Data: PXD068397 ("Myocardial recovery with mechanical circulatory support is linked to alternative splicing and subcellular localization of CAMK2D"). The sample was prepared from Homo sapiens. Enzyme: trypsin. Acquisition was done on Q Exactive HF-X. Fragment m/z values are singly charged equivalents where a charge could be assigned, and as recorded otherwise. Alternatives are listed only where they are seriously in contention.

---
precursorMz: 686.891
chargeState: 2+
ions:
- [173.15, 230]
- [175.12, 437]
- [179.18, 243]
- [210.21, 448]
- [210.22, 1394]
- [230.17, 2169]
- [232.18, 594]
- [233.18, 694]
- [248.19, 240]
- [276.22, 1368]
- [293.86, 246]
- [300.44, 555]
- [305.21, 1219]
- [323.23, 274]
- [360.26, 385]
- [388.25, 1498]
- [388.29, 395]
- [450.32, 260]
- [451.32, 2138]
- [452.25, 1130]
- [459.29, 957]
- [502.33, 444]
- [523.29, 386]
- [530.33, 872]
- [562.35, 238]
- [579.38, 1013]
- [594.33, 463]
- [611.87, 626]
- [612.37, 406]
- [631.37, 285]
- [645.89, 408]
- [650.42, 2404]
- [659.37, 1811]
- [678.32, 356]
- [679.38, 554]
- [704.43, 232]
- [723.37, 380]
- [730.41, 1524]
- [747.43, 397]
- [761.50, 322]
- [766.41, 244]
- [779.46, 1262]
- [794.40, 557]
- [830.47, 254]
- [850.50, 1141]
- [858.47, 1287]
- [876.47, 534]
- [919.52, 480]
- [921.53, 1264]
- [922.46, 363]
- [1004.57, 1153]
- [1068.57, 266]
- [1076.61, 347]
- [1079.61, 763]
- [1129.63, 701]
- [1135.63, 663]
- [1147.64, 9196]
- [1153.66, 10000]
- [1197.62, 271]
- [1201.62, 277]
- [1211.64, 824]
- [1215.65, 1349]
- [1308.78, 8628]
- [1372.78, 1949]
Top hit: (+304.21)-M(+15.99)AAEAQK(+304.21)
Match confidence: 0.99
PTMs: a TMTpro tag on the N-terminus, oxidation on M1 and a TMTpro tag on K7 | Formula: C46[13C]14H103N11[15N]4O18S | Calculated mass: 1371.7677 Da | Explained intensity: 31% | Backbone bonds with an ion: 6 of 6 | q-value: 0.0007 | Precursor neutral mass: 1371.767 Da
Labelled peaks:
451.32 → y1
579.38 → y2
650.42 → y3
779.46 → y4
850.50 → y5
921.53 → y6
452.25 → b1
523.29 → b2
594.33 → b3
723.37 → b4
794.40 → b5
922.46 → b6
562.35 → y2-NH3
459.29 → b2-CH4SO
530.33 → b3-CH4SO
659.37 → b4-CH4SO
730.41 → b5-CH4SO
858.47 → b6-CH4SO
766.41 → a5
1372.78 → precursor
305.21 → tag ion